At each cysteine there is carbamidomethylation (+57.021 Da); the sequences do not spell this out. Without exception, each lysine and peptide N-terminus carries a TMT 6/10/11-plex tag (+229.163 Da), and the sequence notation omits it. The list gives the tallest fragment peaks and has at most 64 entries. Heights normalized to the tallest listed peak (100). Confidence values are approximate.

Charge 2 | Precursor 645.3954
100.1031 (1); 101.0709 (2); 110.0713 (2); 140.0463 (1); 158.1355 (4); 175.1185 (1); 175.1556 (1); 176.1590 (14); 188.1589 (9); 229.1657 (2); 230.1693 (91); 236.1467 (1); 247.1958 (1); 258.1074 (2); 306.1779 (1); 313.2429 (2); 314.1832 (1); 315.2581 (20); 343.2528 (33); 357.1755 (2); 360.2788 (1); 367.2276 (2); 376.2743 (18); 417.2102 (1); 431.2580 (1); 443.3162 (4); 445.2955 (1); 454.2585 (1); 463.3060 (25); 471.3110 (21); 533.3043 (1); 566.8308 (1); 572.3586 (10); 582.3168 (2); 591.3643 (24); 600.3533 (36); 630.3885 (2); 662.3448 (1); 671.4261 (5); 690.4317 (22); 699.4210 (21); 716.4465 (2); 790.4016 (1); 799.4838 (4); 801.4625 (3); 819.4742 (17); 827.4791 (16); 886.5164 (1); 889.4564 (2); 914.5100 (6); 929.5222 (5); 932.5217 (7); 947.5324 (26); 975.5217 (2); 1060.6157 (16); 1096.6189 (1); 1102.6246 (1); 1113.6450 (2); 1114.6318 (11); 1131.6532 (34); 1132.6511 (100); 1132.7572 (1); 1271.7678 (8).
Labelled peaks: {"intact tag": 230.17, "b3": 600.35, "b1": 343.25, "y6": 947.53, "y2": 463.31, "y3": 591.36, "y4": 690.43, "b2": 471.31, "b4": 699.42, "a1": 315.26, "y1": 376.27, "y5": 819.47, "b5": 827.48, "a3": 572.36, "b6": 914.51, "a4": 671.43, "y6-H2O": 929.52, "a2": 443.32, "a5": 799.48, "y5-H2O": 801.46, "int. QE": 258.11, "Q immonium": 101.07, "int. QEV": 357.18, "y2-H2O": 445.30, "a6": 886.52}
Possible peptides:
- LQEVQSK (confidence 99%)
PTMs: only the fixed ones | Calculated mass: 1288.7756 Da | Intensity explained: 63% | Cleavages seen: 6 of 6 | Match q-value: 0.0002 | Precursor neutral mass: 1288.776 Da | Order not shown by the fragments: none

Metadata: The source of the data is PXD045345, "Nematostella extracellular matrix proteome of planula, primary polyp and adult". Sample: Nematostella vectensis. Conditions of this sample: material: decellularized mesoglea (extracellular matrix). Protease for the digest: trypsin. The measurements were made on Q Exactive.